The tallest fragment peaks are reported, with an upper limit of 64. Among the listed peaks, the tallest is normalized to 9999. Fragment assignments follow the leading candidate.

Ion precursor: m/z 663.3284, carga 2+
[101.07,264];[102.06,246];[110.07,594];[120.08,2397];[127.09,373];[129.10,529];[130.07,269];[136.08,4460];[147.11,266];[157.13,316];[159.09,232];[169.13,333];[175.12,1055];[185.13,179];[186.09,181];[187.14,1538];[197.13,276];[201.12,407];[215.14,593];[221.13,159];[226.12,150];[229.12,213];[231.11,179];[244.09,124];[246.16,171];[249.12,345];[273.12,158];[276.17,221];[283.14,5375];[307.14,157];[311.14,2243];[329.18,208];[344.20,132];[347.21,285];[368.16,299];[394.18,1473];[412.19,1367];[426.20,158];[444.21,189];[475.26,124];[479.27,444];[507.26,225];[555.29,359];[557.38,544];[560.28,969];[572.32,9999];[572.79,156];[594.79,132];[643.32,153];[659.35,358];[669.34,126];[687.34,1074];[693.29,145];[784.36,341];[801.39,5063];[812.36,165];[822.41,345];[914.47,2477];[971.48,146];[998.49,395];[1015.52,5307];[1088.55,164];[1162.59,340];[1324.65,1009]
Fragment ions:
imm Q: 101.07
imm F: 120.08
imm Y: 136.08
y(1): 175.12
int(TI-CO): 187.14
int(TI-H2O): 197.13
int(TI): 215.14
int(FT-CO): 221.13
int(PQ): 226.12
int(FT-H2O): 231.11
int(FT): 249.12
y(2): 276.17
a(2): 283.14
b(2): 311.14
int(TIN): 329.18
y(3): 347.21
b(3)-H2O: 394.18
b(3): 412.19
int(TIND): 444.21
y(4): 475.26
b(4)-H2O: 507.26
y(5)-NH3: 555.29
y(5): 572.32
y(10)-H2O^2: 572.79
y(6)-H2O: 669.34
y(6): 687.34
y(7)-NH3: 784.36
y(7): 801.39
y(8): 914.47
y(9)-NH3: 998.49
y(9): 1015.52
y(10): 1162.59
Best hit: YFTINDPQATR, near certain
Chemical formula: C59H88N16O19
Monoisotopic mass: 1324.6412 Da
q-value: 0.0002

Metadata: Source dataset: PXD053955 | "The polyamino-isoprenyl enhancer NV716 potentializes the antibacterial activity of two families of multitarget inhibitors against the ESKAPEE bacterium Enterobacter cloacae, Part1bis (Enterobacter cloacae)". The sample was sourced from Enterobacter cloacae. Sample details: strain: ATCC 23355; material: cell lysate; extract: streptavidin enrichment of click-labelled proteins. Cleavage enzyme: trypsin. Data acquired on Q Exactive Plus. These are deconvoluted peaks, so an ion of higher charge, the precursor included, can appear at its 1+ m/z.